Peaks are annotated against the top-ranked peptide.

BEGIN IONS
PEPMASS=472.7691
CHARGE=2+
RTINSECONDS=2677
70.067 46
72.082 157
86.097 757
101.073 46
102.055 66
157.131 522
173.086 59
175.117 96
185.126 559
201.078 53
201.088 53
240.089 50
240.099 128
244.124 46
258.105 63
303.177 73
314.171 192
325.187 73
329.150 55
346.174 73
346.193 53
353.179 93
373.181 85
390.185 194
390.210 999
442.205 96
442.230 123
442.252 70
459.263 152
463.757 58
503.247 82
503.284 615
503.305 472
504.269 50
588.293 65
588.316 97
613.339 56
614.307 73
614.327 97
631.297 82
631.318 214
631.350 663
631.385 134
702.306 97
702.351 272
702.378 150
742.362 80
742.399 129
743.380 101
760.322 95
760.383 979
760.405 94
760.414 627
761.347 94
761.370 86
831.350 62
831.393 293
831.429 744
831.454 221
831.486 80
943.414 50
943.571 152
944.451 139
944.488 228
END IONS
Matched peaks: 175.12 (y1), 303.18 (y2), 390.21 (y3), 503.28 (y4), 631.35 (y5), 760.41 (y6), 831.43 (y7), 185.13 (b2), 314.17 (b3), 442.23 (b4), 373.18 (y3-NH3), 613.34 (y5-H2O), 614.33 (y5-NH3), 742.40 (y6-H2O), 743.38 (y6-NH3), 157.13 (a2), 463.76 (prec-H2O 2+), 201.09 (internal-AE), 240.10 (internal-EQ-H2O), 258.11 (internal-EQ), 329.15 (internal-AEQ), 86.10 (Imm-L/I), 101.07 (Imm-Q), 102.06 (Imm-E)
Likeliest peptide: LAEQISQR - 99%
PTMs: none; Formula: C39H69N13O14; Calculated monoisotopic mass: 943.5087 Da; Error: +15.8 ppm; Backbone bonds with an ion: 7 of 7; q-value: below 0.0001; Protein: Putative ribose-phosphate pyrophosphokinase (prs, A5VJ52); Protein's organism: Limosilactobacillus reuteri; Precursor neutral mass: 943.524 Da

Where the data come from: Sample details: organism: Lactobacillus reuteri; strain: ATCC 23272; material: cell pellet; time: 60 h growth; medium: MRS broth, anaerobic. The peptides result from digestion with trypsin. For these measurements the instrument was TripleTOF 5600.